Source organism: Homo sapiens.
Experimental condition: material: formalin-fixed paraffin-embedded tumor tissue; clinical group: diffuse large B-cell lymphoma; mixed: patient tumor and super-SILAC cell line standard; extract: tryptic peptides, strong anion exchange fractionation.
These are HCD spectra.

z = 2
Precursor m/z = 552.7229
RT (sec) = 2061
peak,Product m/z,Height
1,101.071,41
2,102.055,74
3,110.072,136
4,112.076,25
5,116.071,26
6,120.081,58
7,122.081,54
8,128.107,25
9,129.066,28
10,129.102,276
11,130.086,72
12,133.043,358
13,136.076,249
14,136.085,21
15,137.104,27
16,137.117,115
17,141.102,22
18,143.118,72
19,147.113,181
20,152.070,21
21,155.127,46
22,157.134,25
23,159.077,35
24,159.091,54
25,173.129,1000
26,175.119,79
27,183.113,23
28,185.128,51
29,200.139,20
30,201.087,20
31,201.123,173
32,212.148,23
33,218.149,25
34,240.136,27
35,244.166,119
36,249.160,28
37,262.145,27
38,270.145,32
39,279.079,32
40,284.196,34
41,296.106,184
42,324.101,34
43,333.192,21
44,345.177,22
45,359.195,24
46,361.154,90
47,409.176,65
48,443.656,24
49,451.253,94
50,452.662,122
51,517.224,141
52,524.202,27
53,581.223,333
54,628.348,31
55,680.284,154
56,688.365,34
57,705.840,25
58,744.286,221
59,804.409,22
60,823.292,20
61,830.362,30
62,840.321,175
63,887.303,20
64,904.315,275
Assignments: y1 147.113, y3 409.176, y4 524.202, y5 581.223, y6 744.286, y7 904.315, y7++ 452.662, b2 201.123, b3 361.154, y1-H2O 129.102, y1-NH3 130.086, y3-CH4SO 345.177, y5-CH4SO 517.224, y6-CH4SO 680.284, y7-CH4SO 840.321, y7-H2O++ 443.656, b2-H2O 183.113, a2 173.129, internal-C[+57.0215]Y-CO 296.106, internal-C[+57.0215]Y 324.101, C(cam) immonium 133.043, Y immonium 136.076
Peptide candidates: {"SLC[+57.0215]YGDM[+15.9949]DK": "almost certain, 99%"}
Elemental formula: C44H69N11O18S2
Monoisotopic mass: 1103.4263 Da
Error: +4.4 ppm
Intensity explained: 71%
Residues whose order the peaks leave open: S1-L2, M7-D8